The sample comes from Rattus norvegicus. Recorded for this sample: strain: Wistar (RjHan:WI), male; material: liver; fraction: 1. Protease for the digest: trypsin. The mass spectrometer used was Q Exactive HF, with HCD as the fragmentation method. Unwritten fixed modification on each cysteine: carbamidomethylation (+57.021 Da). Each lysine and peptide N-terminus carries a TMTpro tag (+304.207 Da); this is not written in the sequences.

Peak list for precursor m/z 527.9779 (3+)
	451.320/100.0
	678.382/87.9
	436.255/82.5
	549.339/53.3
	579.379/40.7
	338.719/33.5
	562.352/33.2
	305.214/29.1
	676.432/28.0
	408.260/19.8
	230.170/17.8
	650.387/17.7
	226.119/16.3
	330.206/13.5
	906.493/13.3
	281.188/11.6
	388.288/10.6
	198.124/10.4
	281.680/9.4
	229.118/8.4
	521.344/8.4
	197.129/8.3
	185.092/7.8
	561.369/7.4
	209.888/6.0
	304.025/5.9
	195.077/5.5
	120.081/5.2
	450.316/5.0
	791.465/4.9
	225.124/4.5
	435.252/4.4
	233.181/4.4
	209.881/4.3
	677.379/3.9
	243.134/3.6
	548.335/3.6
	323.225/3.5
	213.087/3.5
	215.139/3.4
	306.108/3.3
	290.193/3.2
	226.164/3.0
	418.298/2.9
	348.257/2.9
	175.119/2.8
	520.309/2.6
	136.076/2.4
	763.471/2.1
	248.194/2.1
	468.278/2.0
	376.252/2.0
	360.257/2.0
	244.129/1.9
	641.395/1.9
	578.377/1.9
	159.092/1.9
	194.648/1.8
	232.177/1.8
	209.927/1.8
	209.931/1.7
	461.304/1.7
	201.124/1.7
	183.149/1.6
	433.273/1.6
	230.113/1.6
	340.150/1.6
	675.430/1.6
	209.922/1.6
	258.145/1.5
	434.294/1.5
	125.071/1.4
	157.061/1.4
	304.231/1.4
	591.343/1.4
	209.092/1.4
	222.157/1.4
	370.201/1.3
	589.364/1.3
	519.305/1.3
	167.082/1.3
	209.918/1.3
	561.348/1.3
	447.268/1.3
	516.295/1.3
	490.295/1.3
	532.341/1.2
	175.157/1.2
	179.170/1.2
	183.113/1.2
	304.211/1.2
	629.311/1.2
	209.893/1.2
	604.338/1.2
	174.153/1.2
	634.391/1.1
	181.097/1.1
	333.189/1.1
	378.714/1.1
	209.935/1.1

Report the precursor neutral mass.
(m/z − 1.00728) × 3 = 1580.912 Da.

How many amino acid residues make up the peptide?
Its length is 8 residues.

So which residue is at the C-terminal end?
Lysine (K)

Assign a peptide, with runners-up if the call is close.
MLEIDPQK
Estimated probability: 0.99

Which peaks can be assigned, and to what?
451.32,y1
678.38,b3
436.26,b1
549.34,b2
579.38,y2
338.72,y3++
562.35,y2-NH3
305.21,tag ion
676.43,y3
408.26,a1
650.39,a3
226.12,internal PQ
330.21,y3-NH3++
906.49,b5
198.12,internal PQ-CO
281.68,y2-NH3++
229.12,internal ID
521.34,a2
185.09,internal DP-CO
561.37,y2-H2O
791.47,b4
225.12,internal LE-H2O
243.13,internal LE
213.09,internal DP
215.14,internal LE-CO
290.19,y2++
226.16,y1++
763.47,a4
201.12,internal ID-CO
434.29,y1-NH3

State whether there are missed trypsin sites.
Missed cleavages: none.

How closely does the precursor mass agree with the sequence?
That is an error of +1.6 ppm, since the calculated m/z is 527.9770.